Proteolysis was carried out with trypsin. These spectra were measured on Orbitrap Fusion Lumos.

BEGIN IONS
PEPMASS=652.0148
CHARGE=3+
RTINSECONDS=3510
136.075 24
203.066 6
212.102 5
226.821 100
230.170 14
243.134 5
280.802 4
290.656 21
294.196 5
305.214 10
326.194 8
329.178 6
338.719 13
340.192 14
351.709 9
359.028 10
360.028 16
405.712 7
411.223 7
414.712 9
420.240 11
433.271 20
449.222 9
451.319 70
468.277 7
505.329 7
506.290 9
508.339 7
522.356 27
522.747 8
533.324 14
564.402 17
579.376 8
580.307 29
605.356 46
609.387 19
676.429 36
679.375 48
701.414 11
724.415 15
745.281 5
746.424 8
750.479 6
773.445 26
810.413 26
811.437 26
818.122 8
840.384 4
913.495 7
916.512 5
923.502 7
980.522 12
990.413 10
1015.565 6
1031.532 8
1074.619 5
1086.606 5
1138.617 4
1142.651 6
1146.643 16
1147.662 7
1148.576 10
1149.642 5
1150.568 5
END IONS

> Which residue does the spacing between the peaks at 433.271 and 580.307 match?
Gap: 147.036 | Match: methionine (M) with oxidation | Residue mass: 147.035

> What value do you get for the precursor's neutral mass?
Applying (m/z − 1.00728) × 3 yields 1953.023 Da.

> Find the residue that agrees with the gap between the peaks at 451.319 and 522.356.
They sit 71.037 apart, and that matches alanine (A) (residue mass 71.037).

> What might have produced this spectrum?
[+304.2071]-QM[+15.9949]VMIGYSDSAK[+304.2071]
Confidence: 99%
Not ruled out: nothing close

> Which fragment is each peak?
mz,ion
136.075,immonium Y
305.214,tag ion
433.271,b1
451.319,y1
505.329,y2-NH3
522.356,y2
580.307,b2
609.387,y3
679.375,b3
724.415,y4
810.413,b4
923.502,b5
980.522,b6
1031.532,y7

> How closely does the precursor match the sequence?
Calculation gives m/z 652.0138, hence an error of +1.5 ppm.

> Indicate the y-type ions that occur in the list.
y1, y2, y3, y4 and y7.

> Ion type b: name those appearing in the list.
b1, b2, b3, b4, b5 and b6.

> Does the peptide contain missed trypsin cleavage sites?
Count: 0.